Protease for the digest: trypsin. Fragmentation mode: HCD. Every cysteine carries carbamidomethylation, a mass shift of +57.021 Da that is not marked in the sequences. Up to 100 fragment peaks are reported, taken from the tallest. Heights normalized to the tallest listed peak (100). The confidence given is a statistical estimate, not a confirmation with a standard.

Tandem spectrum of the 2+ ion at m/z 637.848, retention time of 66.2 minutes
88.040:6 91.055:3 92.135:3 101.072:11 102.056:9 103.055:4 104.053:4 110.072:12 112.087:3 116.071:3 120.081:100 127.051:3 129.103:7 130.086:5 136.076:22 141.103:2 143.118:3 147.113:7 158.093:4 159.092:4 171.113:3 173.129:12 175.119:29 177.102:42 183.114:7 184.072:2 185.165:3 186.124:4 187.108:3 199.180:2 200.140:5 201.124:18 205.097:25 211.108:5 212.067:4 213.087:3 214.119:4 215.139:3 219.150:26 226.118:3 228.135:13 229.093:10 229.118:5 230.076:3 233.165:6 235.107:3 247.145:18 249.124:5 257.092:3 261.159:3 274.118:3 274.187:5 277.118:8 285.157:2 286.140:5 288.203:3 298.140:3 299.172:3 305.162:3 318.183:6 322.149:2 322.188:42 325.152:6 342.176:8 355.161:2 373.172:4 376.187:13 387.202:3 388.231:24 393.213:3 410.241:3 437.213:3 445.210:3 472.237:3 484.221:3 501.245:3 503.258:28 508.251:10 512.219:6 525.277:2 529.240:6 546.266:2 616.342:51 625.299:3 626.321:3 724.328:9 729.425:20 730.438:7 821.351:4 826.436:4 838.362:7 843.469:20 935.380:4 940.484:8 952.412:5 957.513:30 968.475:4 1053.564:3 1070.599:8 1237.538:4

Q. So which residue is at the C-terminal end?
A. R, that is, arginine.

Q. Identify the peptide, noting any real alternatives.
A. GFLNNLIDNVR, 0.99

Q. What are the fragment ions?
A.
88.040,imm D
112.087,imm R-NH3
120.081,imm F
158.093,y1-NH3
175.119,y1
177.102,a2
186.124,int(NV-CO)
200.140,int(LN-CO)
201.124,int(ID-CO)
205.097,b2
214.119,int(NV)
228.135,int(LN)
229.093,int(NN)
229.118,int(ID)
230.076,int(DN)
233.165,int(FL-CO)
261.159,int(FL)
274.187,y2
318.183,b3
342.176,int(LNN)
388.231,y3
503.258,y4
529.240,b5-NH3
546.266,b5
616.342,y5
729.425,y6
826.436,y7-NH3
843.469,y7
940.484,y8-NH3
957.513,y8
1053.564,y9-NH3
1070.599,y9
Likely interfering peptide: VFEVSLGDLNNSEADFR, 3+, precursor 637.98. Ions: b2 247.145, y2 322.188, b3 376.187, y3 437.213, y4 508.251, y6 724.328, y8 952.412, y11 1237.538